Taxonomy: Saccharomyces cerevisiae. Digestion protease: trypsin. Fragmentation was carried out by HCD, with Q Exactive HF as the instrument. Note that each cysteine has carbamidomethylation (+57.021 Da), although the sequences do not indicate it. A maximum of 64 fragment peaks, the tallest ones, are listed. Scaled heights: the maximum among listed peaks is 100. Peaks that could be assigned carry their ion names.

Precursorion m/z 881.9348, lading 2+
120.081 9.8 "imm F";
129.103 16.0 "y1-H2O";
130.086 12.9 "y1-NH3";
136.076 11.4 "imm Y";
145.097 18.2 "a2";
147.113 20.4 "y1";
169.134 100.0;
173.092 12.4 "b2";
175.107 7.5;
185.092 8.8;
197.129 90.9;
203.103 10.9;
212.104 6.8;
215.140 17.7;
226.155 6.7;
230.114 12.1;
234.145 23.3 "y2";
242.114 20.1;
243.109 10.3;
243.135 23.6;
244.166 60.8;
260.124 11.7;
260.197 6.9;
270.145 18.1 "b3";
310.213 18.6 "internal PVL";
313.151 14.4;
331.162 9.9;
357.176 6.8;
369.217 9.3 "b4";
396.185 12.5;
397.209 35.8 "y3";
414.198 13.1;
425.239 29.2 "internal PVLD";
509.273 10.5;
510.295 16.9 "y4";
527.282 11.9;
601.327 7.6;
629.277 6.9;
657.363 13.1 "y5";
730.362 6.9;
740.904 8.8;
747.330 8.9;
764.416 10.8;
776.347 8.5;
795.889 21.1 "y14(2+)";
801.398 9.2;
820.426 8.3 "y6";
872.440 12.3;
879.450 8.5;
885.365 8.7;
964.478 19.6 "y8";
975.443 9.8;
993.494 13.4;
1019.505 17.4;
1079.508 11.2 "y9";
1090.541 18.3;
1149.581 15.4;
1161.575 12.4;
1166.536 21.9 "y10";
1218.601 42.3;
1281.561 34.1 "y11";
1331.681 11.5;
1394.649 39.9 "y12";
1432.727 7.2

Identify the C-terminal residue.
Lysine, i.e. K.

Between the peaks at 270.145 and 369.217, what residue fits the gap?
Observed difference: 99.072. Matching residue: valine (V). Residue mass: 99.068.

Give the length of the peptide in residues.
16 residues.

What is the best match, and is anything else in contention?
TAPVLDSDGSYFIYSK (confidence 90%)

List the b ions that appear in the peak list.
b2, b3 and b4.

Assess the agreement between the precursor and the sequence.
Calculated m/z: 881.9303; error: +5.1 ppm.

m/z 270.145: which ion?
The annotation at m/z 270.145 is b3, which stands for the first 3 residues (TAP), charge 1+.

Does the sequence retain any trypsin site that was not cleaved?
No missed cleavages.